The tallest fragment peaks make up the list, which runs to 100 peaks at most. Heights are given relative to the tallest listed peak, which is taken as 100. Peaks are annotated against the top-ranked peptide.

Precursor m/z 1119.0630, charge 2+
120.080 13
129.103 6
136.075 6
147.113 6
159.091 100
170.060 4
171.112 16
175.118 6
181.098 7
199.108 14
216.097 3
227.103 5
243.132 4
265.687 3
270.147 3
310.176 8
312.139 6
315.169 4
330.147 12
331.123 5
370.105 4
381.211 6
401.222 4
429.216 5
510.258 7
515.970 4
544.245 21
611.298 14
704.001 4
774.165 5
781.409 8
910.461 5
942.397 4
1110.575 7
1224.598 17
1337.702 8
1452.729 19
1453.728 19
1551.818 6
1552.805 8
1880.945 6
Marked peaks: 129.103 is y1-18, 136.075 is immonium Y, 147.113 is y1, 159.091 is immonium W, 171.112 is b2, 181.098 is int(PT-18), 199.108 is int(PT), 243.132 is int(LE), 310.176 is y2, 312.139 is int(PTM-18), 315.169 is int(INS), 330.147 is int(PTM), 381.211 is y3, 429.216 is int(PTMV), 510.258 is y4, 544.245 is int(PTMVD), 611.298 is y5, 781.409 is y7, 910.461 is y8, 1110.575 is y10, 1224.598 is y11, 1337.702 is y12, 1452.729 is y13, 1453.728 is y13 isotope, 1551.818 is y14, 1880.945 is y17
Sequences that fit:
  AVWPTMVDINSLEGLTEAYK 0.99
Mods: none
Formula: C101H157N23O32S
Calculated monoisotopic mass: 2236.1086 Da
Precursor error: +1.3 ppm
Bond coverage: 14 of 19
Observed mass: 2236.111 Da
Termini: one end was not made by the enzyme
Residues whose order the peaks leave open: A1-V2, P4-M6, S11-L12, G14-L15

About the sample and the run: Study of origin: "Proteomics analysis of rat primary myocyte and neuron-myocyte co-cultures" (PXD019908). The sample derives from Rattus norvegicus. Recorded for this sample: material: neonatal cardiomyocyte and sympathetic neuron co-culture cells; treatment: co-culture with sympathetic stellate neurons. The sample was digested using trypsin. Instrument of acquisition: Q Exactive.